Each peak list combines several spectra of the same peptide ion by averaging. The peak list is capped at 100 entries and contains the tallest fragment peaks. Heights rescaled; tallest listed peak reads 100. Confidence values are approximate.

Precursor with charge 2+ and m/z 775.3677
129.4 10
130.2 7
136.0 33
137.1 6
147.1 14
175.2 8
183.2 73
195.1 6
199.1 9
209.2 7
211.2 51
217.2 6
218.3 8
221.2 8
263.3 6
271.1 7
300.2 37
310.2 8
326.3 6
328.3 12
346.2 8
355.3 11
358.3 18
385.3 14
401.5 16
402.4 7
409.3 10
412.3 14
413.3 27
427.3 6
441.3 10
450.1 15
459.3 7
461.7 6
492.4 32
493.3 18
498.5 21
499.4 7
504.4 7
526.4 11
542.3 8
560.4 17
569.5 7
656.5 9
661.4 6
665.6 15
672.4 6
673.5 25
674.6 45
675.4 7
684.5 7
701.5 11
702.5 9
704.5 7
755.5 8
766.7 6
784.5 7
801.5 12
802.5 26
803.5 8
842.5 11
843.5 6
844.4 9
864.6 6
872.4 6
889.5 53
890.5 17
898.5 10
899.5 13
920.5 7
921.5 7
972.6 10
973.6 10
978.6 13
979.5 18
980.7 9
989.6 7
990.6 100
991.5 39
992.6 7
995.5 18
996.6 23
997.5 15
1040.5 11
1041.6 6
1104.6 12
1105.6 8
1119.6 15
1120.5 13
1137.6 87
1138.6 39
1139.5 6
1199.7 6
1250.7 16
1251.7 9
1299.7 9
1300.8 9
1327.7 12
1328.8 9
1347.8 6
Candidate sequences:
* SDPLFTSEFNGHAK [secure]
Calculated monoisotopic mass: 1548.7209 Da | Matched intensity: 45%
Explained peaks:
y1 147.1
a2 175.2
y2 218.3
b3 300.2
y3 355.3
a4 385.3
y4 412.3
b4 413.3
y5 526.4
b5-H2O 542.3
b5 560.4
y10^2+ 569.5
y6-NH3 656.5
b6 661.4
y6 673.5
y12^2+ 674.6
prec-H2O^2+ 766.7
y7-H2O 784.5
y7 802.5
y7 13C 803.5
y8-NH3 872.4
y8 889.5
y8 13C 890.5
y9-NH3 973.6
y9 990.6
y9 13C 991.5
a9 996.6
y10 1137.6
y11 1250.7
y11 13C 1251.7
y12 1347.8

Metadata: The sample was sourced from Zea mays. Fragment ions were generated by HCD. Fragment m/z values are accurate only to about 0.5.